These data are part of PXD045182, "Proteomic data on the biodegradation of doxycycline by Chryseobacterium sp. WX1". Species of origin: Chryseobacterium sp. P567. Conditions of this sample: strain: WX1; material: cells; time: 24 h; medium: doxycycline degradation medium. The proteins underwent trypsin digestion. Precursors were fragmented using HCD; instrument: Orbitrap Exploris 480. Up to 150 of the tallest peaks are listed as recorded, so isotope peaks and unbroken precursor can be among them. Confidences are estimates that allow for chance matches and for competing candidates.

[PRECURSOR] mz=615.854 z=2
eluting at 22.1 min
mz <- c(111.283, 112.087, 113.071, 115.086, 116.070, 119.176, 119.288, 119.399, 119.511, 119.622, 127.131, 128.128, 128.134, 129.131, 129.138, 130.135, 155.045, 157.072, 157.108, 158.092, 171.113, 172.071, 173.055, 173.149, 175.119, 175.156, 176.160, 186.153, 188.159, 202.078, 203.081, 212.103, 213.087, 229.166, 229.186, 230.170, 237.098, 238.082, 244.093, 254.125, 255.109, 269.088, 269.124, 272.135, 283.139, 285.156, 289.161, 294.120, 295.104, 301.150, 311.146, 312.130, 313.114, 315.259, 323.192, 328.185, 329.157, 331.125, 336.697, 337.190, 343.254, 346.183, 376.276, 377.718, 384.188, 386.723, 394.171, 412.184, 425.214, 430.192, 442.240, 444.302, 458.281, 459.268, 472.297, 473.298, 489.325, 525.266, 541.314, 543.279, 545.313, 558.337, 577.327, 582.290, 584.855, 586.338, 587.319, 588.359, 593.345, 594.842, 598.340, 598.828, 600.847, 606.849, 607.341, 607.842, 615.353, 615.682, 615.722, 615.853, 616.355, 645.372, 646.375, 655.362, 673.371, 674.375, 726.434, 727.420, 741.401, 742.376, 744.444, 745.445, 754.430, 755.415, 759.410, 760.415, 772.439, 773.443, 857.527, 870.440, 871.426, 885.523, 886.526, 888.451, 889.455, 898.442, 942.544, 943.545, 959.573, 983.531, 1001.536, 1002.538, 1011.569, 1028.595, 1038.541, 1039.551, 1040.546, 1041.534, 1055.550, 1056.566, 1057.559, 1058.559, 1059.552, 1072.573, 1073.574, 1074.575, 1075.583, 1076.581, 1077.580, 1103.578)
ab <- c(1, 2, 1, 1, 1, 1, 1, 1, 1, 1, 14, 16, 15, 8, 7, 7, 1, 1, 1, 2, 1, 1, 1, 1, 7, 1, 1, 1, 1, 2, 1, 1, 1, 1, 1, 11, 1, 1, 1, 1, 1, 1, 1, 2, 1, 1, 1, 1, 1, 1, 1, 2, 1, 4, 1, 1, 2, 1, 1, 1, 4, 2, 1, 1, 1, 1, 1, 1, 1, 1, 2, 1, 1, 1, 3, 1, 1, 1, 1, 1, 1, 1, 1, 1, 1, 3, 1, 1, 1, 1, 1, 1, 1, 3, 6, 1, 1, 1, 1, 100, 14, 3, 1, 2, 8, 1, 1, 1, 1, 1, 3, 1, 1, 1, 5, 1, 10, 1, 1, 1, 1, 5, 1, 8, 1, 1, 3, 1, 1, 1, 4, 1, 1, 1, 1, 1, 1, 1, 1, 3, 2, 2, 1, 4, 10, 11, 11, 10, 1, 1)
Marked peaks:
mz,ion
112.087,imm(R-NH3)
127.131,reporter
128.128,reporter
128.134,reporter
129.131,reporter
129.138,reporter
130.135,reporter
157.108,y(1)-H2O
158.092,y(1)-NH3
171.113,int IG
172.071,int GN
175.119,y(1)
230.170,whole tag
244.093,int EN
272.135,y(2)-NH3
283.139,int NSV-H2O
285.156,int IGN
289.161,y(2)
301.150,int NSV
313.114,int ENS-H2O
315.259,a(1)
329.157,y(3)-NH3
331.125,int ENS
343.254,b(1)
346.183,y(3)
430.192,int ENSV
442.240,y(4)-NH3
444.302,a(2)
459.268,y(4)
472.297,b(2)
473.298,b(2) isotope
541.314,y(5)-NH3
558.337,y(5)
586.338,b(3)
606.849,precursor-H2O++
607.341,precursor-NH3++
607.842,precursor-NH3++ isotope
615.853,precursor++
616.355,precursor++ isotope
645.372,y(6)
646.375,y(6) isotope
655.362,b(4)-H2O
673.371,b(4)
674.375,b(4) isotope
741.401,y(7)-H2O
744.444,a(5)
745.445,a(5) isotope
754.430,b(5)-H2O
755.415,b(5)-NH3
759.410,y(7)
760.415,y(7) isotope
772.439,b(5)
773.443,b(5) isotope
857.527,a(6)
870.440,y(8)-H2O
871.426,y(8)-NH3
885.523,b(6)
886.526,b(6) isotope
888.451,y(8)
889.455,y(8) isotope
942.544,b(7)
943.545,b(7) isotope
Best candidate: (+229.16)-IENSVIGNR (confidence 99%)
Mods: a TMT 6/10/11-plex tag on the N-terminus | Formula: C49[13C]4H92N15[15N]O17 | Calculated monoisotopic mass: 1229.6931 Da | Share of listed intensity explained: 76% | Measured neutral mass: 1229.693 Da